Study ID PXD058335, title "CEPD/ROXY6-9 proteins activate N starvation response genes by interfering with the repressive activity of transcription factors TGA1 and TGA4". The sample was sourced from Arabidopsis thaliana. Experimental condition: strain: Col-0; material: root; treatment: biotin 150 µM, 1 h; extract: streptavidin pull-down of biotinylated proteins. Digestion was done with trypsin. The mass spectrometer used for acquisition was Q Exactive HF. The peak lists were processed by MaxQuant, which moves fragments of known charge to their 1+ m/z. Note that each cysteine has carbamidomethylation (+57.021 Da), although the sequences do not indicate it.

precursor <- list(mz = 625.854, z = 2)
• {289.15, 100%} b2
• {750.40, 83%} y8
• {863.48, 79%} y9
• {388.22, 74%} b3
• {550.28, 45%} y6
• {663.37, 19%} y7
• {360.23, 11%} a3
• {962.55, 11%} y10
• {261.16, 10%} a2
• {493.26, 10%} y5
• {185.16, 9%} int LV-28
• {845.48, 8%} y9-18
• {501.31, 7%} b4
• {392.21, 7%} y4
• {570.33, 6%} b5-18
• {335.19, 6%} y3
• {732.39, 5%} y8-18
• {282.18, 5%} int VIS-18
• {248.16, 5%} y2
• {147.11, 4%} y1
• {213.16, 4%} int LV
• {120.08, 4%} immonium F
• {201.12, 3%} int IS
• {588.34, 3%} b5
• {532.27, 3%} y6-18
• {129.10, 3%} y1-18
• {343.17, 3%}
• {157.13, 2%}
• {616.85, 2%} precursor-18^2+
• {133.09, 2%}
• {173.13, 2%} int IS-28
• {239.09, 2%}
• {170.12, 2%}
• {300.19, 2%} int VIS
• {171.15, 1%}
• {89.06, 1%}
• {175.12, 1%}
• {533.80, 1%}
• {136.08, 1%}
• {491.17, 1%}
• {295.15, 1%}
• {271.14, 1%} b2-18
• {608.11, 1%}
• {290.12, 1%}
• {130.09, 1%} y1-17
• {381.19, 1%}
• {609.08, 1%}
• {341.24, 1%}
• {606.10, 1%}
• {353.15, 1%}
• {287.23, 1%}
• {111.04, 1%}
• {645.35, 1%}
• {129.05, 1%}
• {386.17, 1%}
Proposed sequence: [Formyl]-FLVISIGTGSTK
Estimated probability: 0.90
PTMs: formylation on the N-terminus; Molecular formula: C57H95N13O18; Matched intensity: 94%; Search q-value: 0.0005; Order not shown by the fragments: F1-L2